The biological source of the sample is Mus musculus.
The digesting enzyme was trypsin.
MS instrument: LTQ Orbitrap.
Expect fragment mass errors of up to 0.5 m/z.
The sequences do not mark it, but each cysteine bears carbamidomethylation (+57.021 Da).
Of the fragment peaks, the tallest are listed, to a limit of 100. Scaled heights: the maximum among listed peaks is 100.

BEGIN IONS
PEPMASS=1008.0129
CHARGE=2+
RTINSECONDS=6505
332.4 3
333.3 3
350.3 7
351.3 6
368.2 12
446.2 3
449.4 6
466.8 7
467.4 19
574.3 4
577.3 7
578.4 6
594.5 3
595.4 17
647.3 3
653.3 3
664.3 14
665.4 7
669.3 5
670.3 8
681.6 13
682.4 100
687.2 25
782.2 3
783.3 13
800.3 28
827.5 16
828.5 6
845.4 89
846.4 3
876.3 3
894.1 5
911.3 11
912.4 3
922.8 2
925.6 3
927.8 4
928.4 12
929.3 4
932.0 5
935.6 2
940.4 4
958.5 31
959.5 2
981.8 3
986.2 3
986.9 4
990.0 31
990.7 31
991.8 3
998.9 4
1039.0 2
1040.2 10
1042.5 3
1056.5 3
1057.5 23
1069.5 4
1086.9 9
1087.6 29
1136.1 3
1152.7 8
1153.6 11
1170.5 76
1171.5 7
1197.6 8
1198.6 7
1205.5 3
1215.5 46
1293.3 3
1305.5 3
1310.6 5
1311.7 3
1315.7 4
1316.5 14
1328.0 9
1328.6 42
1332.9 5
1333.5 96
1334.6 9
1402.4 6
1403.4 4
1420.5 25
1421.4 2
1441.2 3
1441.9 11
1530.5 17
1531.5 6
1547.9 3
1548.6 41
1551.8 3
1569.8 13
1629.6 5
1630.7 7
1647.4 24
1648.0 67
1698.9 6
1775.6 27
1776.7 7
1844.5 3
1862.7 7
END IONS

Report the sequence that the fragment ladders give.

Precursor m/z = 1008.0129, charge = 2+, neutral mass = 2014.011 Da.

y series read C-terminus first; origin at water plus a proton (19.018):
y? 368.2: +349.2 = possibly W + Y
y? 467.4: +99.2 = V
y? 595.4: +128.0 = K/Q
y? 682.4: +87.0 = S
y? 845.4: +163.0 = Y
y? 958.5: +113.1 = L/I
y? 1087.6: +129.1 = E
y? 1215.5: +127.9 = K/Q
y? 1328.6: +113.1 = L/I
y? 1441.9: +113.3 = L/I
y? 1569.8: +127.9 = K/Q
y? 1698.9: +129.1 = E
From the last y ion to the whole peptide (MH+): 316.1 = possibly C(+57.02) + R

b series read N-terminus first; origin at a proton (1.007):
b? 446.2: +445.2 = an open gap
b? 574.3: +128.1 = K/Q
b? 687.2: +112.9 = L/I
b? 800.3: +113.1 = L/I
b? 928.4: +128.1 = K/Q
b? 1057.5: +129.1 = E
b? 1170.5: +113.0 = L/I
b? 1333.5: +163.0 = Y
b? 1420.5: +87.0 = S
b? 1548.6: +128.1 = K/Q
b? 1648.0: +99.4 = V
b? 1775.6: +127.6 = K/Q
b? 1862.7: +87.1 = S
Remaining mass between the last b ion and MH+ - H2O: 134.3 = an open gap

Result: [gap 316.1]E(K/Q)LL(K/Q)ELYS(K/Q)V(K/Q)S[gap 134.3], incomplete where a mass is shown. Each L may be isoleucine.

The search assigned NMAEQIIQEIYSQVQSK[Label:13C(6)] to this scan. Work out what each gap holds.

The gap of 316.1 is NMA, calculated 316.121.
The gap of 134.3 is K[Label:13C(6)], calculated 134.115.
Whole peptide: calculated 2014.014 Da, measured 2014.011.

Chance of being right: 99%
Peak identities:
y3-H2O	350.3
y3	368.2
b4	446.2
y4	467.4
b5	574.3
y5-H2O	577.3
y5	595.4
y6-H2O	664.3
b6-H2O	669.3
b6-NH3	670.3
y6	682.4
b6	687.2
b7-H2O	782.2
b7-NH3	783.3
b7	800.3
y7-H2O	827.5
y7	845.4
y7 M+1	846.4
b8-NH3	911.3
b8-NH3 M+1	912.4
b8	928.4
b8 M+1	929.3
y8-H2O	940.4
y8	958.5
y8 M+1	959.5
b9-NH3	1040.2
b9	1057.5
y9-H2O	1069.5
y9	1087.6
b10-NH3	1153.6
b10	1170.5
b10 M+1	1171.5
y10-H2O	1197.6
y10	1215.5
y11-H2O	1310.6
b11-NH3	1316.5
y11	1328.6
b11	1333.5
b11 M+1	1334.6
b12	1420.5
b12 M+1	1421.4
y12	1441.9
b13-H2O	1530.5
b13	1548.6
y13-H2O	1551.8
y13	1569.8
b14-NH3	1630.7
b14	1648.0
y14	1698.9
b15	1775.6
b15 M+1	1776.7
b16	1862.7